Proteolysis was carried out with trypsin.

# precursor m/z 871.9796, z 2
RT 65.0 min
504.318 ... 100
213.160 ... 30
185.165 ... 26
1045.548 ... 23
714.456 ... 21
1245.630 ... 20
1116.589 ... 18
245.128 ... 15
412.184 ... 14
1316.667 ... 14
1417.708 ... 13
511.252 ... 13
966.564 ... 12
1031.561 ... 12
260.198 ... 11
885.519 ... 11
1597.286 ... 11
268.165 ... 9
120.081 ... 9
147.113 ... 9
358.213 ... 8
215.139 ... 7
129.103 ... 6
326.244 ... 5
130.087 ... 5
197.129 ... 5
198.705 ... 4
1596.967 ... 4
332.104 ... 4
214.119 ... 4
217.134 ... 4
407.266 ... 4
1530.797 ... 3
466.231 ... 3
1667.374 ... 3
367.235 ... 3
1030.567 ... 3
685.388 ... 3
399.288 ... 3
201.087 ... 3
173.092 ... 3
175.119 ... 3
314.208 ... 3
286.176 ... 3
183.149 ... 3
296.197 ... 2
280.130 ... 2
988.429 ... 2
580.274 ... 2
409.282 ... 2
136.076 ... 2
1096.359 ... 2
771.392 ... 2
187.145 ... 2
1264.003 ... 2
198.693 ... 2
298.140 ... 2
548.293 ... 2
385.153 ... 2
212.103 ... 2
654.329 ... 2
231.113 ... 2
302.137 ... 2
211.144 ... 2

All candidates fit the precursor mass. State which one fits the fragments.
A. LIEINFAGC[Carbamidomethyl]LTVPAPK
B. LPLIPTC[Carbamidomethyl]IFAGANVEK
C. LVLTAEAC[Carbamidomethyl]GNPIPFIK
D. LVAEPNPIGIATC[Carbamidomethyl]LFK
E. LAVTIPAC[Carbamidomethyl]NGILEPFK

C
Per candidate, the matched b and y ions number 1 for A, 2 for B, 14 for C, 4 for D and 2 for E.

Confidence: 0.99
Peaks accounted for:
147.113: y1+ +K
260.198: y2+ +I
407.266: y3+ +F
504.318: y4+ +P
714.456: y6+ +PI
885.519: y8+ +GN
1045.548: y9+ +C[Carbamidomethyl]
1116.589: y10+ +A
1245.630: y11+ +E
1316.667: y12+ +A
1417.708: y13+ +T
1530.797: y14+ +L
213.160: b2+ +LV
326.244: b3+ +L
129.103: y1-H2O+
130.087: y1-NH3+
409.282: b4-H2O+
185.165: a2+
173.092: int(TA)
183.149: int(PI-CO)
187.145: int(LT-CO)
197.129: int(LT-H2O)
201.087: int(AE)
211.144: int(PI)
212.103: int(NP)
215.139: int(LT)
217.134: int(PF-CO)
245.128: int(PF)
268.165: int(LTA-H2O)
286.176: int(LTA)
296.197: int(VLT-H2O)
302.137: int(TAE)
314.208: int(VLT)
332.104: int(C[Carbamidomethyl]GN)
358.213: int(IPF)
120.081: Imm-F